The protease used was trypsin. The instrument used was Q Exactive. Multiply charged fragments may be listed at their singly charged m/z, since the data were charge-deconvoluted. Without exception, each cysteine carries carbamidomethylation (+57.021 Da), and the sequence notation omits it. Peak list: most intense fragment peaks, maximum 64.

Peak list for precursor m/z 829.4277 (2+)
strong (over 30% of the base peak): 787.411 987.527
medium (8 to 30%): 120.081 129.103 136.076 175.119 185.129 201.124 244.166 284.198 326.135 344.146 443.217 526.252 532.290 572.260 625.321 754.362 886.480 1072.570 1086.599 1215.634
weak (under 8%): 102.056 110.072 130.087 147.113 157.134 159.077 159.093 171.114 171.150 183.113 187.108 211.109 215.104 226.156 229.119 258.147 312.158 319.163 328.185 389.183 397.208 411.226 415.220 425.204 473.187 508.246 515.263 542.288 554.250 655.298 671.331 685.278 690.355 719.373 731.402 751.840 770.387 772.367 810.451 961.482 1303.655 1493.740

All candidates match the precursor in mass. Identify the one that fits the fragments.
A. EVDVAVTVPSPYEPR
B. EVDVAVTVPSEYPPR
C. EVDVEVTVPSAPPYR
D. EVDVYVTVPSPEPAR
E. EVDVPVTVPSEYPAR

Select C (EVDVEVTVPSAPPYR).

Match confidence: 0.99
Marked peaks:
y7 787.411
y9 987.527
y11 1215.634
y10 1086.599
b3 344.146
y4 532.290
y8 886.480
b3-H2O 326.135
Imm-Y 136.076
b7-H2O 754.362
b5 572.260
y1 175.119
a2 201.124
b4 443.217
b4-H2O 425.204
b2 229.119
y4-NH3 515.263
b5-H2O 554.250
a4 415.220
b2-H2O 211.109
internal VD-CO 187.108
internal VD 215.104
b6 671.331
y7-NH3 770.387
a1 102.056
b7 772.367
y6 690.355
internal SA 159.077
internal VEV 328.185